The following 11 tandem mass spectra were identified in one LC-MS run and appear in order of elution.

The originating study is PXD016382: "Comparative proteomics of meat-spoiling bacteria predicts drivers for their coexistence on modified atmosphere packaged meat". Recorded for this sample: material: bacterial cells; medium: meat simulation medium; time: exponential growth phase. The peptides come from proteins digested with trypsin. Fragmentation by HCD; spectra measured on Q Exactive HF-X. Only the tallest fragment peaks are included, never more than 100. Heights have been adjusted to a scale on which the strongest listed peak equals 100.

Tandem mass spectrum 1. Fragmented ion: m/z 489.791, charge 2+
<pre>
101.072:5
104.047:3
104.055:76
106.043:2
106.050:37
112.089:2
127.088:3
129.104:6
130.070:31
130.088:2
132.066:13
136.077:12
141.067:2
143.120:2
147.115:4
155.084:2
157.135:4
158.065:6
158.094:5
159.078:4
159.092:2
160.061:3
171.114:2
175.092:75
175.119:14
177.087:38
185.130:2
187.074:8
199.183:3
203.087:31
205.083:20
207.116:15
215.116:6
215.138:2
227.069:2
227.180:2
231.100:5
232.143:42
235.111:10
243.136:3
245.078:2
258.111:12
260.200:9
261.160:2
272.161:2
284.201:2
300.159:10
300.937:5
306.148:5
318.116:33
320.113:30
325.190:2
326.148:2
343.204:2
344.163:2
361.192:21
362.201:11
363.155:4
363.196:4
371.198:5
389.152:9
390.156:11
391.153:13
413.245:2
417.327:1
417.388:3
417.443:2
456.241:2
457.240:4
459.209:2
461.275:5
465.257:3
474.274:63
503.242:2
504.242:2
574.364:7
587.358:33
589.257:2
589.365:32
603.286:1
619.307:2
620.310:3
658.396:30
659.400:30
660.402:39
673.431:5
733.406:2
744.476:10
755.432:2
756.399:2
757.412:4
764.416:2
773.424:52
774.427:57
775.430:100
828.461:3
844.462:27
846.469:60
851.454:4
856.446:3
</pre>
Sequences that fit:
1. AYAVIVTGGK 0.90
Calculated monoisotopic mass: 977.5546 Da | Source protein: Large ribosomal subunit protein bL21 (rplU, A0AB35FWM7) | Species: Leuconostoc gelidum
Assigned peaks: 147.12 y(1)+ +K | 261.16 y(3)+ +GG | 362.20 y(4)+ +T | 461.28 y(5)+ +V | 574.36 y(6)+ +I | 673.43 y(7)+ +V | 744.48 y(8)+ +A | 235.11 b(2)+ +AY | 306.15 b(3)+ +A | 775.43 b(8)+ | 129.10 y(1)-H2O+ | 130.09 y(1)-NH3+ | 207.12 a(2)+ | 136.08 Imm-Y
Probably co-isolated: MADAIIEGR (2+), giving 175.12 y(1)+ | 203.09 b(2)+ | 232.14 y(2)+ | 318.12 b(3)+ | 389.15 b(4)+ | 474.27 y(4)+ | 587.36 y(5)+ | 658.40 y(6)+ | 773.42 y(7)+ | 844.46 y(8)+

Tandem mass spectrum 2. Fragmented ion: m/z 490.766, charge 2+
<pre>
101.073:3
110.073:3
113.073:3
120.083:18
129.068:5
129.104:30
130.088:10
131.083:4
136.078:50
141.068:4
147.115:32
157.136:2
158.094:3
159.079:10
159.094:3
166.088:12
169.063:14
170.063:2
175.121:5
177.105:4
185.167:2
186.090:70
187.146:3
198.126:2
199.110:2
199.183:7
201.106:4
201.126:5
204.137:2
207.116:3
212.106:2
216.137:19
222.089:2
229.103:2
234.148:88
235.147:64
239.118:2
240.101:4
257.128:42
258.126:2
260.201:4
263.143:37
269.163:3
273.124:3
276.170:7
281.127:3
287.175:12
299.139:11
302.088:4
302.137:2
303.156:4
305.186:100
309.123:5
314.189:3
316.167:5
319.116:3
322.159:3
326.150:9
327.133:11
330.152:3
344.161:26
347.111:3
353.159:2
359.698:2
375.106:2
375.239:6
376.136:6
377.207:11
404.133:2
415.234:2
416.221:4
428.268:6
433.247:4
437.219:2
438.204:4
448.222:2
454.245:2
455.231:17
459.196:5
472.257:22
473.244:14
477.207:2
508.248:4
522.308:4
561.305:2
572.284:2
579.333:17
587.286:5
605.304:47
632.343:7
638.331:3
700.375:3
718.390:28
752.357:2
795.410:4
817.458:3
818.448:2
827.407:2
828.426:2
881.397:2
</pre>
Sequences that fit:
1. YVIPMTEK 0.98
Calculated monoisotopic mass: 979.5049 Da | Source protein: Restriction endonuclease (KII88_09175, A0AB35G210) | Species: Leuconostoc gelidum
Assigned peaks: 147.12 y(1)+ +K | 377.21 y(3)+ +TE | 508.25 y(4)+ +M | 605.30 y(5)+ +P | 303.16 y(5)++ | 718.39 y(6)+ +I | 359.70 y(6)++ | 817.46 y(7)+ +V | 263.14 b(2)+ +YV | 129.10 y(1)-H2O+ | 130.09 y(1)-NH3+ | 700.38 y(6)-H2O+ | 235.15 a(2)+ | 330.15 internal PMT | 459.20 internal PMTE | 136.08 Imm-Y

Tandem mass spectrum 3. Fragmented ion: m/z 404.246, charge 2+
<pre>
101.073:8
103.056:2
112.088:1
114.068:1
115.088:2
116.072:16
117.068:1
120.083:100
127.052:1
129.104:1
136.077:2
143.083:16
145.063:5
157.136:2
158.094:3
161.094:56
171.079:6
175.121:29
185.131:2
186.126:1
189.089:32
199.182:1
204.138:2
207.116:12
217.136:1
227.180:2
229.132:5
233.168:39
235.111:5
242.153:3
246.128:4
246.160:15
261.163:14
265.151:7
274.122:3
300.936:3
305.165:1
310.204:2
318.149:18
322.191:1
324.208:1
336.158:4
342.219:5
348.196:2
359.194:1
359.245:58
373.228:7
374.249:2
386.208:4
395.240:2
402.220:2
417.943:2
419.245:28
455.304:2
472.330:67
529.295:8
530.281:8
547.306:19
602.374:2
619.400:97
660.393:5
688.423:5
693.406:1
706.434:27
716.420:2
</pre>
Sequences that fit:
1. TSFLLAR 0.99
Calculated monoisotopic mass: 806.4650 Da
Assigned peaks: 175.12 y(1)+ +R | 246.16 y(2)+ +A | 359.25 y(3)+ +L | 472.33 y(4)+ +L | 619.40 y(5)+ +F | 310.20 y(5)++ | 706.43 y(6)+ +S | 189.09 b(2)+ +TS | 336.16 b(3)+ +F | 158.09 y(1)-NH3+ | 229.13 y(2)-NH3+ | 342.22 y(3)-NH3+ | 455.30 y(4)-NH3+ | 602.37 y(5)-NH3+ | 688.42 y(6)-H2O+ | 171.08 b(2)-H2O+ | 318.15 b(3)-H2O+ | 161.09 a(2)+ | 395.24 precursor-H2O++ | 157.14 internal LA-CO | 185.13 internal LA | 199.18 internal LL-CO | 207.12 internal SF-CO | 227.18 internal LL | 233.17 internal FL-CO | 235.11 internal SF | 261.16 internal FL | 348.20 internal SFL | 374.25 internal FLL | 112.09 Imm-R-NH3 | 120.08 Imm-F

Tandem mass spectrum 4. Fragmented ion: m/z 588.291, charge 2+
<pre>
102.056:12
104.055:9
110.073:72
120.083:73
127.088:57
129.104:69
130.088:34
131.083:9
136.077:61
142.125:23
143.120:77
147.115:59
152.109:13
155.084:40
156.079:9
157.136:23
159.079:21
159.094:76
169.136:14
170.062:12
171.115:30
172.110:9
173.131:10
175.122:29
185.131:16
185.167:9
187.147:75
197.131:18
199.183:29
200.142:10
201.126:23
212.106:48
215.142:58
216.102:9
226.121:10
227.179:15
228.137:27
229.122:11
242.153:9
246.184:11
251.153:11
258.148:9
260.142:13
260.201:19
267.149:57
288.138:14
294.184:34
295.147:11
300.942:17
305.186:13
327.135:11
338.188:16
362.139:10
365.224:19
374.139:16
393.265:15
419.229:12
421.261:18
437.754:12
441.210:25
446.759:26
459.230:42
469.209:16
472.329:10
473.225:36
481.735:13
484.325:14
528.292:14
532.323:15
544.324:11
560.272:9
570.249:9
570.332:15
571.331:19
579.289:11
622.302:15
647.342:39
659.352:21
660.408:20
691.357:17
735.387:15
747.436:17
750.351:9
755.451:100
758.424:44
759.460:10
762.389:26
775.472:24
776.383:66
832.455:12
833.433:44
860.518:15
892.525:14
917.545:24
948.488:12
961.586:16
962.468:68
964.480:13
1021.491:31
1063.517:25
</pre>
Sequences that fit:
1. GPGMAAYYAFK 0.99
Calculated monoisotopic mass: 1174.5481 Da
Assigned peaks: 147.12 y(1)+ +K | 294.18 y(2)+ +F | 365.22 y(3)+ +A | 528.29 y(4)+ +Y | 691.36 y(5)+ +Y | 762.39 y(6)+ +A | 833.43 y(7)+ +A | 964.48 y(8)+ +M | 1021.49 y(9)+ +G | 155.08 b(2)+ +GP | 212.11 b(3)+ +G | 129.10 y(1)-H2O+ | 130.09 y(1)-NH3+ | 127.09 a(2)+ | 579.29 precursor-H2O++ | 104.06 Imm-M | 120.08 Imm-F | 136.08 Imm-Y
Probably co-isolated: SAVGLTVDSVVK (2+), giving 159.08 b(2)+ | 246.18 y(2)+ | 258.15 b(3)+ | 747.44 y(7)+ | 860.52 y(8)+ | 917.55 y(9)+

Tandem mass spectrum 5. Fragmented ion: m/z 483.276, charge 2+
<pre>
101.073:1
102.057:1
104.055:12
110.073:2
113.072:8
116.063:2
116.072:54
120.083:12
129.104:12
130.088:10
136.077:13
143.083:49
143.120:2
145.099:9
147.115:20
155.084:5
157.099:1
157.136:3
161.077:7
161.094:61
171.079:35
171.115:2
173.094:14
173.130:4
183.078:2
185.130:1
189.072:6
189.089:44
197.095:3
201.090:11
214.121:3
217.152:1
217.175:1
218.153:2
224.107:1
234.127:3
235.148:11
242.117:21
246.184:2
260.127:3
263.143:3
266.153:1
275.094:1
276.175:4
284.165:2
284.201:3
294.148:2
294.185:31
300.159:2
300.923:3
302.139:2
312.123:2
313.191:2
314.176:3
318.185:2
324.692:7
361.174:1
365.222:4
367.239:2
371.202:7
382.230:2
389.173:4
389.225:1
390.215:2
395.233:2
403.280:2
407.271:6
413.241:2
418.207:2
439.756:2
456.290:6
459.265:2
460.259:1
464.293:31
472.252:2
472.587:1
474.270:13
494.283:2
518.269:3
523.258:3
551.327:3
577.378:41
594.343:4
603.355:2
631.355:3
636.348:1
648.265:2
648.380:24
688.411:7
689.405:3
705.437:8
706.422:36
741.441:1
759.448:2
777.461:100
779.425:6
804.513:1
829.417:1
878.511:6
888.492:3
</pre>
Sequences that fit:
1. STAELGLFK 0.99
Calculated monoisotopic mass: 964.5229 Da | Source protein: Alanine--tRNA ligase (alaS, A0ABP2B520) | Species: Leuconostoc gasicomitatum
Assigned peaks: 147.12 y(1)+ +K | 294.19 y(2)+ +F | 407.27 y(3)+ +L | 464.29 y(4)+ +G | 577.38 y(5)+ +L | 706.42 y(6)+ +E | 777.46 y(7)+ +A | 878.51 y(8)+ +T | 439.76 y(8)++ | 189.09 b(2)+ +ST | 260.13 b(3)+ +A | 389.17 b(4)+ +E | 129.10 y(1)-H2O+ | 130.09 y(1)-NH3+ | 276.18 y(2)-H2O+ | 688.41 y(6)-H2O+ | 759.45 y(7)-H2O+ | 171.08 b(2)-H2O+ | 242.12 b(3)-H2O+ | 161.09 a(2)+ | 361.17 a(4)+ | 474.27 precursor-H2O++ | 143.12 internal LG-CO | 145.10 internal TA-CO | 155.08 internal TA-H2O | 171.12 internal LG | 173.09 internal TA | 183.08 internal AE-H2O | 201.09 internal AE | 284.20 internal LGL | 300.16 internal ELG | 302.14 internal TAE | 314.18 internal AEL | 318.19 internal GLF | 102.06 Imm-E | 120.08 Imm-F

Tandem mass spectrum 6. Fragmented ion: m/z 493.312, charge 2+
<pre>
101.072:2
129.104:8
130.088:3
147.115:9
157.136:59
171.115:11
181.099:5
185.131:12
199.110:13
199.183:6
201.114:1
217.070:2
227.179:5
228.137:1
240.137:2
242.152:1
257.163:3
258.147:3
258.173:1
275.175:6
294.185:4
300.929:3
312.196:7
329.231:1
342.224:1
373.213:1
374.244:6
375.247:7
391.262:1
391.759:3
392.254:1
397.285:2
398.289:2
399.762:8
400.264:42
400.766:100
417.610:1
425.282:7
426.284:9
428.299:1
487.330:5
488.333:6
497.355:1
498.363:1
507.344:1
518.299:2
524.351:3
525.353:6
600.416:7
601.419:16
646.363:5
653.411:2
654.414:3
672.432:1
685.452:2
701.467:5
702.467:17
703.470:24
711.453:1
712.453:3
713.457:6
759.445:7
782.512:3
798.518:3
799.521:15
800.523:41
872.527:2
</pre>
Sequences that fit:
1. GVAGTILVQK 0.90
Calculated monoisotopic mass: 984.5968 Da | Source protein: DhaKLM operon coactivator DhaQ (dhaQ, A0AAW9JVS7) | Species: Carnobacterium maltaromaticum
Assigned peaks: 147.12 y(1)+ +K | 275.18 y(2)+ +Q | 374.24 y(3)+ +V | 487.33 y(4)+ +L | 600.42 y(5)+ +I | 701.47 y(6)+ +T | 228.14 b(3)+ +GVA | 711.45 b(8)+ | 130.09 y(1)-NH3+ | 257.16 y(2)-H2O+ | 258.15 y(2)-NH3+ | 129.10 a(2)+ | 101.07 Imm-Q

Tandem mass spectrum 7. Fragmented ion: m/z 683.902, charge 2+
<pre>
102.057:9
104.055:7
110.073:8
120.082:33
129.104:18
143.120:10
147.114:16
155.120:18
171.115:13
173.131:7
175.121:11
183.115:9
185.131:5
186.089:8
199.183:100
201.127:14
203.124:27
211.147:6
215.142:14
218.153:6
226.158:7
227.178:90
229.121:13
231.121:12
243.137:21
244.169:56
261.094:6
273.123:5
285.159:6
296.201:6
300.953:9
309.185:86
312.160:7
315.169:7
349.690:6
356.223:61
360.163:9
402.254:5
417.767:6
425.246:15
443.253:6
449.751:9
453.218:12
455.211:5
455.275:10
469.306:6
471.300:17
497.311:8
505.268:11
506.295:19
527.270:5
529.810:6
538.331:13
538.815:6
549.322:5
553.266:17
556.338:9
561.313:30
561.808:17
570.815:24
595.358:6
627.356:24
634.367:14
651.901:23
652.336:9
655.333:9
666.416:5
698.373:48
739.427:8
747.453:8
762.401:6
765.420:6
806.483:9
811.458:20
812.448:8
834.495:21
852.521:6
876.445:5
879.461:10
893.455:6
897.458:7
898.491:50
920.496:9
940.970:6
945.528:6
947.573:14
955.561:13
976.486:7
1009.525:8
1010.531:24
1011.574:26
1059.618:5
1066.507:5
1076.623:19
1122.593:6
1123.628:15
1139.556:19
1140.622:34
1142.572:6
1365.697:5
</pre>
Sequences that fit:
1. LLELSIHGM[Oxidation]LPK 0.99
Calculated monoisotopic mass: 1365.7690 Da
Assigned peaks: 147.11 y(1)+ +K | 244.17 y(2)+ +P | 561.31 y(5)+ +GM[Oxidation]L | 698.37 y(6)+ +H | 349.69 y(6)++ | 811.46 y(7)+ +I | 898.49 y(8)+ +S | 449.75 y(8)++ | 1011.57 y(9)+ +L | 506.30 y(9)++ | 1140.62 y(10)+ +E | 570.82 y(10)++ | 627.36 y(11)++ +L | 227.18 b(2)+ +LL | 356.22 b(3)+ +E | 469.31 b(4)+ +L | 556.34 b(5)+ +S | 806.48 b(7)+ +IH | 1123.63 b(10)+ +GM[Oxidation]L | 129.10 y(1)-H2O+ | 226.16 y(2)-H2O+ | 497.31 y(5)-CH4SO+ | 834.50 y(8)-CH4SO+ | 947.57 y(9)-CH4SO+ | 1076.62 y(10)-CH4SO+ | 538.82 y(10)-CH4SO++ | 561.81 y(10)-H2O++ | 595.36 y(11)-CH4SO++ | 538.33 b(5)-H2O+ | 199.18 a(2)+ | 651.90 precursor-CH4SO++ | 173.13 internal LS-CO | 183.12 internal LS-H2O | 201.13 internal LS | 211.15 internal LP | 215.14 internal LE-CO | 243.14 internal LE | 443.25 internal LELS | 455.21 internal IHGM[Oxidation] | 102.06 Imm-E | 104.06 Imm-M | 110.07 Imm-H

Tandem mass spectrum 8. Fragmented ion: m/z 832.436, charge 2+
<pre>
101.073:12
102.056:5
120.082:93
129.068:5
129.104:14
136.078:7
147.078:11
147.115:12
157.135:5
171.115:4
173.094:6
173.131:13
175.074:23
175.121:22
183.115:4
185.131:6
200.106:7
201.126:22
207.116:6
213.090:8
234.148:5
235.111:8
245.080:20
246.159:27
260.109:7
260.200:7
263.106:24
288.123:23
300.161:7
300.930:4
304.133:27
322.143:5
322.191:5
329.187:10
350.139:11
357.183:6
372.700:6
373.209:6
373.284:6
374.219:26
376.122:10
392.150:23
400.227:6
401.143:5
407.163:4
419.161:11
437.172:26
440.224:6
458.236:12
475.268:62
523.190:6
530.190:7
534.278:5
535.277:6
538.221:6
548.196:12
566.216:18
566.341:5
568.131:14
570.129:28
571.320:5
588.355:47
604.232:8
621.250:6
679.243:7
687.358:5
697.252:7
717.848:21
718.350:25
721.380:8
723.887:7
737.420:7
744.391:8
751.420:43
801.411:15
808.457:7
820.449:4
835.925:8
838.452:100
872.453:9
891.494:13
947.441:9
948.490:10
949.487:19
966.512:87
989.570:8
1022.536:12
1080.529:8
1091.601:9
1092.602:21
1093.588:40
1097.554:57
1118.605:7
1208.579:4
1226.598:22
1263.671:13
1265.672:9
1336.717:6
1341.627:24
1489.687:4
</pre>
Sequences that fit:
1. TADIGIAMGITGTEVSK 0.90
Calculated monoisotopic mass: 1662.8498 Da
Assigned peaks: 147.12 y(1)+ +K | 234.15 y(2)+ +S | 721.38 y(7)+ | 891.49 y(9)+ +GI | 1022.54 y(10)+ +M | 1093.59 y(11)+ +A | 1263.67 y(13)+ +GI | 173.09 b(2)+ +TA | 288.12 b(3)+ +D | 458.24 b(5)+ +IG | 571.32 b(6)+ +I | 129.10 y(1)-H2O+ | 440.22 b(5)-H2O+ | 102.06 Imm-E
Probably co-isolated: SSFDEMQSYLTQAR (2+), giving 175.07 b(2)+ | 175.12 y(1)+ | 246.16 y(2)+ | 322.14 b(3)+ | 374.22 y(3)+ | 437.17 b(4)+ | 475.27 y(4)+ | 566.22 b(5)+ | 588.36 y(5)+ | 751.42 y(6)+ | 838.45 y(7)+ | 966.51 y(8)+ | 1097.55 y(9)+ | 1226.60 y(10)+ | 1341.63 y(11)+

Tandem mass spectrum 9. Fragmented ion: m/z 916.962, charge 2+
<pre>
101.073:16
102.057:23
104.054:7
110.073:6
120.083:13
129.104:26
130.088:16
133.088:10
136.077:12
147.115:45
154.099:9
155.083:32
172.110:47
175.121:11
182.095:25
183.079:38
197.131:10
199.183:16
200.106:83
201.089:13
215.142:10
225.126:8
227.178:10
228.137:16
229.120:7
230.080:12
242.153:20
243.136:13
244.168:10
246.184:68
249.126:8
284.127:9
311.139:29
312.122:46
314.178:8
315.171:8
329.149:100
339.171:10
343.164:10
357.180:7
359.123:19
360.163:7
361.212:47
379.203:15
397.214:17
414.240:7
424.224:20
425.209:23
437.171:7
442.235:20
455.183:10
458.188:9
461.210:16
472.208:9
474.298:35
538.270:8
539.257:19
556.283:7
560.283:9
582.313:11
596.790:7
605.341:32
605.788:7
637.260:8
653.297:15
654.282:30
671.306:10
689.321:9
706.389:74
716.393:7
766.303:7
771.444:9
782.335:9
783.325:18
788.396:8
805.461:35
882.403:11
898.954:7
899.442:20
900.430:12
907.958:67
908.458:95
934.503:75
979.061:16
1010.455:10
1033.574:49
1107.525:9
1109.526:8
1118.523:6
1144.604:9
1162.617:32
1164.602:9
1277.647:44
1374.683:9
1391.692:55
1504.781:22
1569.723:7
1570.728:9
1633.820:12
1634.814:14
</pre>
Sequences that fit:
1. QAELNDEVEVTMLDVK 0.99
Calculated monoisotopic mass: 1831.8873 Da
Assigned peaks: 147.12 y(1)+ +K | 246.18 y(2)+ +V | 361.21 y(3)+ +D | 474.30 y(4)+ +L | 605.34 y(5)+ +M | 706.39 y(6)+ +T | 805.46 y(7)+ +V | 934.50 y(8)+ +E | 1033.57 y(9)+ +V | 1162.62 y(10)+ +E | 1277.65 y(11)+ +D | 1391.69 y(12)+ +N | 1504.78 y(13)+ +L | 1633.82 y(14)+ +E | 200.11 b(2)+ +QA | 329.15 b(3)+ +E | 442.24 b(4)+ +L | 556.28 b(5)+ +N | 671.31 b(6)+ +D | 129.10 y(1)-H2O+ | 130.09 y(1)-NH3+ | 1144.60 y(10)-H2O+ | 182.10 b(2)-H2O+ | 183.08 b(2)-NH3+ | 311.14 b(3)-H2O+ | 312.12 b(3)-NH3+ | 424.22 b(4)-H2O+ | 425.21 b(4)-NH3+ | 538.27 b(5)-H2O+ | 539.26 b(5)-NH3+ | 653.30 b(6)-H2O+ | 654.28 b(6)-NH3+ | 782.34 b(7)-H2O+ | 783.33 b(7)-NH3+ | 882.40 b(8)-NH3+ | 1010.46 b(9)-H2O+ | 1109.53 b(10)-H2O+ | 1569.72 b(14)-H2O+ | 1570.73 b(14)-NH3+ | 101.07 a(1)+ | 172.11 a(2)+ | 414.24 a(4)+ | 907.96 precursor-H2O++ | 908.46 precursor-NH3++ | 201.09 internal AE | 215.14 internal EL-CO | 225.13 internal EL-H2O | 228.14 internal LN | 229.12 internal EV | 230.08 internal ND | 243.14 internal EL | 339.17 internal ELN-H2O | 343.16 internal LND | 357.18 internal ELN | 359.12 internal NDE | 360.16 internal MLD | 461.21 internal EVTM | 472.21 internal ELND | 102.06 Imm-E | 104.05 Imm-M | 1634.81 y(14)+ isotope

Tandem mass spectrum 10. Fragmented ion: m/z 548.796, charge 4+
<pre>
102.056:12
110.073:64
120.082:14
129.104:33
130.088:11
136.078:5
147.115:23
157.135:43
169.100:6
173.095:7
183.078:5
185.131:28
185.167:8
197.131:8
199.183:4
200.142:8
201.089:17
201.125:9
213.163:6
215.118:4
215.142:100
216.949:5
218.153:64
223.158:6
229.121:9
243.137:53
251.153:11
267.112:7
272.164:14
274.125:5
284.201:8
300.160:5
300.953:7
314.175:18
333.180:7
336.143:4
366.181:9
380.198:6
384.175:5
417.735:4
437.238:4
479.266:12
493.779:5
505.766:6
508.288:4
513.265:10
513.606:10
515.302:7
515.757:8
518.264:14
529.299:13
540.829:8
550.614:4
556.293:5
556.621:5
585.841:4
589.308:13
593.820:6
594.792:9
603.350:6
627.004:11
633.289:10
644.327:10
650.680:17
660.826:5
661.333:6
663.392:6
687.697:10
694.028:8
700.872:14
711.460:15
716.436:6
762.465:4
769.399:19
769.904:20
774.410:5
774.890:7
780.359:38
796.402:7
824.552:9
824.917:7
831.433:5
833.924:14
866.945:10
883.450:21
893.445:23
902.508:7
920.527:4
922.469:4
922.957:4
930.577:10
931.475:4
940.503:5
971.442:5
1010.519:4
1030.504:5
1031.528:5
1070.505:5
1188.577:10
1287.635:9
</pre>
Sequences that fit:
1. LEAIVEHLVSAHLFDNADAK 0.99
Calculated monoisotopic mass: 2191.1273 Da
Assigned peaks: 147.12 y(1)+ +K | 218.15 y(2)+ +A | 333.18 y(3)+ +D | 518.26 y(5)+ +NA | 633.29 y(6)+ +D | 780.36 y(7)+ +F | 893.45 y(8)+ +L | 1030.50 y(9)+ +H | 515.76 y(9)++ | 1188.58 y(11)+ +SA | 594.79 y(11)++ | 1287.64 y(12)+ +V | 644.33 y(12)++ | 700.87 y(13)++ +L | 769.40 y(14)++ +H | 513.27 y(14)+++ | 833.92 y(15)++ +E | 883.45 y(16)++ +V | 589.31 y(16)+++ | 627.00 y(17)+++ +I | 650.68 y(18)+++ +A | 243.14 b(2)+ +LE | 314.18 b(3)+ +A | 129.10 y(1)-H2O+ | 130.09 y(1)-NH3+ | 200.14 y(2)-H2O+ | 201.13 y(2)-NH3+ | 824.92 y(15)-H2O++ | 1031.53 y(19)-NH3++ | 215.14 a(2)+ | 157.14 internal AI-CO | 173.10 internal EA-CO | 183.08 internal EA-H2O | 185.13 internal AI | 185.17 internal IV-CO | 201.09 internal EA | 213.16 internal IV | 223.16 internal HL-CO | 229.12 internal VE | 251.15 internal HL | 267.11 internal EH | 284.20 internal AIV | 366.18 internal VEH | 380.20 internal EHL | 479.27 internal IVEH | 102.06 Imm-E | 110.07 Imm-H | 120.08 Imm-F | 769.90 y(14)++ isotope

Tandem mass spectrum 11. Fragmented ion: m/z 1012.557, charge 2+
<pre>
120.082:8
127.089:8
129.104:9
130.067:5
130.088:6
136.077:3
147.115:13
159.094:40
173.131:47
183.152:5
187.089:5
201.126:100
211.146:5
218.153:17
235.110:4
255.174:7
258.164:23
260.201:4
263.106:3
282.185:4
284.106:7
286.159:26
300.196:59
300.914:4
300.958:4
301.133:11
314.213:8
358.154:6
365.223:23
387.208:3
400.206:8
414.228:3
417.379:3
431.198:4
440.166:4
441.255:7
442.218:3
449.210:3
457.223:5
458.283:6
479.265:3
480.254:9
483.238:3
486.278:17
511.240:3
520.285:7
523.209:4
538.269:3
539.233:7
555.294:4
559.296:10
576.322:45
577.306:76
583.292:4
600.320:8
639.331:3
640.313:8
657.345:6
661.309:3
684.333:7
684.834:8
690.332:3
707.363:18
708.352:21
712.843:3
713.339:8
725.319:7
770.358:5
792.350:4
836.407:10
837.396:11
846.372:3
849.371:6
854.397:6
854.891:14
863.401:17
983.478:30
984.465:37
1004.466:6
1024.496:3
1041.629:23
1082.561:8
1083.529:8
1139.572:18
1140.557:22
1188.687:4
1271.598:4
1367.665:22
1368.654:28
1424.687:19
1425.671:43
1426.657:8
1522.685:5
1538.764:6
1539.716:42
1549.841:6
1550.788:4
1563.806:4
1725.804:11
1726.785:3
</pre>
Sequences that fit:
1. SIIFGGM[Oxidation]NFPMALNAAILK 0.90
Calculated monoisotopic mass: 2023.0635 Da
Assigned peaks: 147.12 y(1)+ +K | 260.20 y(2)+ +L | 1041.63 y(10)+ | 1188.69 y(11)+ +F | 1563.81 y(15)+ | 201.13 b(2)+ +SI | 314.21 b(3)+ +I | 836.41 b(8)+ | 983.48 b(9)+ +F | 129.10 y(1)-H2O+ | 130.09 y(1)-NH3+ | 173.13 a(2)+ | 120.08 Imm-F